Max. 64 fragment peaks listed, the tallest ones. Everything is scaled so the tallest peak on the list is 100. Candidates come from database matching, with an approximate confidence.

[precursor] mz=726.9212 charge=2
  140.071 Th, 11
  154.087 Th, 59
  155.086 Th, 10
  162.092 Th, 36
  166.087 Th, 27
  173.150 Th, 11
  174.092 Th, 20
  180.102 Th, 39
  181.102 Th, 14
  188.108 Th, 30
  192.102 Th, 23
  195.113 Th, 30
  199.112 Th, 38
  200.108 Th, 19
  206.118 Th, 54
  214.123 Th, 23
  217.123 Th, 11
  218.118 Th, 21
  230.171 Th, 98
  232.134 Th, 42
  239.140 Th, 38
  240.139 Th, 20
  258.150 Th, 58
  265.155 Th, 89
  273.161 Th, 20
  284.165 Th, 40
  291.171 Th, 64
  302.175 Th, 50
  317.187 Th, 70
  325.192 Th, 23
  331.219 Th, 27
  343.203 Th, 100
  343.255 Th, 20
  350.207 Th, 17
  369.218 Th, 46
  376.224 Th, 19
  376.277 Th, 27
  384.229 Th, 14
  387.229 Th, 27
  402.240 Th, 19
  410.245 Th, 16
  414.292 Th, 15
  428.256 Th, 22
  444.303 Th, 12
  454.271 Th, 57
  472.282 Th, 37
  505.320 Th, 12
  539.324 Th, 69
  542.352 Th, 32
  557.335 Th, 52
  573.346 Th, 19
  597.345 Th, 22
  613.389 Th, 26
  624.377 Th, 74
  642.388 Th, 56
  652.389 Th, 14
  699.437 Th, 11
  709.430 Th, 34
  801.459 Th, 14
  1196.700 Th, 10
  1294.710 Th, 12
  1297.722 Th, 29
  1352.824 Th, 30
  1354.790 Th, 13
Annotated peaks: {"230.171": "tag ion", "331.219": "b1", "376.277": "y1", "444.303": "b2", "505.320": "y2", "573.346": "b3", "652.389": "y3", "801.459": "b4"}
Call: [TMT6plex]-TIEK[Succinyl]FEK[TMT6plex] (prob. 40%)
Precursor neutral mass: 1451.828 Da

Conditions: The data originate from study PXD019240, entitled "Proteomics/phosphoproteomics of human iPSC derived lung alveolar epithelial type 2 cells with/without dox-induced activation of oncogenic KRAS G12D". The sample material stems from Homo sapiens. Sample details: strain: iPSC line with NKX2-1 GFP and SFTPC tdTomato reporters; material: iPSC-derived alveolar epithelial type 2 cells; genotype: doxycycline-inducible KRAS G12D in AAVS1; extract: whole proteome; tmt mix: doxycycline vs vehicle. Enzyme used for proteolysis: trypsin. Data acquired on Q Exactive HF-X. Multiply charged fragments may be listed at their singly charged m/z, since the data were charge-deconvoluted.